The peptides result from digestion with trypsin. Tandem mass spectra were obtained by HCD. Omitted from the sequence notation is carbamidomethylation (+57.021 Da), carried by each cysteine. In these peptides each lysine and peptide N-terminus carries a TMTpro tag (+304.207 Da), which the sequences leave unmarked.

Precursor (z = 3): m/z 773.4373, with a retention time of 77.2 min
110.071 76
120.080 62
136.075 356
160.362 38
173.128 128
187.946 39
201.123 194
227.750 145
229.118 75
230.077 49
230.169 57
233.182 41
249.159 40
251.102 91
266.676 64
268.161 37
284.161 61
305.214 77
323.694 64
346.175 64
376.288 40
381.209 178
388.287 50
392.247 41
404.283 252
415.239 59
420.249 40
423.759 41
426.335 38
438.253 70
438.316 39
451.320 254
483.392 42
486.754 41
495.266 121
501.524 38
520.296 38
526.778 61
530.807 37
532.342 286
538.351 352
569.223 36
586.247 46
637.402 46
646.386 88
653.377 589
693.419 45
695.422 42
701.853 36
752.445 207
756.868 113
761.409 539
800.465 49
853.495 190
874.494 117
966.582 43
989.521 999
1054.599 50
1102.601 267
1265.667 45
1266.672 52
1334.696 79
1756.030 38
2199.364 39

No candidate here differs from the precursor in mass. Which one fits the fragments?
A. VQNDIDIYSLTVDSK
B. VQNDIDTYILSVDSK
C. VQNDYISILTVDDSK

Best fit: A
Compare the matched b and y ions: 14 for A, 11 for B and 7 for C.

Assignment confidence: 90%
Annotation: b6 = 989.521; y3 = 653.377; b4 = 761.409; imm Y = 136.075; y2 = 538.351; b2 = 532.342; b7 = 1102.601; y1 = 451.320; b1 = 404.283; y4 = 752.445; internal SL = 201.123; y5 = 853.495; internal SL-CO = 173.128; b5 = 874.494; internal YS = 251.102; b3 = 646.386; b9-H2O = 1334.696; whole tag = 305.214; internal DI = 229.118; b8 isotope = 1266.672; internal ND = 230.077; b8 = 1265.667; y6 = 966.582; a1 = 376.288